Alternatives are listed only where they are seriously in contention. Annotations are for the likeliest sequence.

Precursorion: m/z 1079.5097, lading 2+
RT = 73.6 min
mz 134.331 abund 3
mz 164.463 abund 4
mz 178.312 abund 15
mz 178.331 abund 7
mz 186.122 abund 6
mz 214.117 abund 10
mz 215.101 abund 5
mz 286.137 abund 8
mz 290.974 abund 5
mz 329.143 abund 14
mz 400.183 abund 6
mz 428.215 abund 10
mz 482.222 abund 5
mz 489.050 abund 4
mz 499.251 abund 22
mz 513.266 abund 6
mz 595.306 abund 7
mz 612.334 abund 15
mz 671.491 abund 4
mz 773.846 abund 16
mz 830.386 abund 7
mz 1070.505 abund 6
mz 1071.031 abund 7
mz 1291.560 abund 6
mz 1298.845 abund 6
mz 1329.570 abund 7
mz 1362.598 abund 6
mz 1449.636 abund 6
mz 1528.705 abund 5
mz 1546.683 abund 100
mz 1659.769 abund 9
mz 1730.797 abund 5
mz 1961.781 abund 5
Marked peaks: 1291.560 y11, 1362.598 y12 +A, 1449.636 y13 +S, 1546.683 y14 +P, 773.846 y14^2, 1659.769 y15 +L, 830.386 y15^2, 1730.797 y16 +A, 214.117 b2 +NV, 329.143 b3 +D, 428.215 b4 +V, 499.251 b5 +A, 612.334 b6 +L, 482.222 b5-NH3, 595.306 b6-NH3, 186.122 a2, 1070.505 precursor-H2O^2, 215.101 internal-VD, 286.137 internal-DVA
Candidates:
#1 NVDVALPSATQNELDEEDAK, probability 90%
Modified residues: none
Chemical formula: C89H144N24O38
Theoretical neutral mass: 2157.0073 Da
Error: -1.2 ppm
Intensity explained: 75%
Observed mass: 2157.005 Da

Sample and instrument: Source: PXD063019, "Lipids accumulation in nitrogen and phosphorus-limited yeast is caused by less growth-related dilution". Species listed for the study: Yarrowia lipolytica and Rhodotorula toruloides. Experimental condition: strain: IFO0880; material: cells; method: label-free data-dependent acquisition, Orbitrap Fusion Lumos. Proteins were proteolysed with trypsin. Fragment ions were generated by HCD.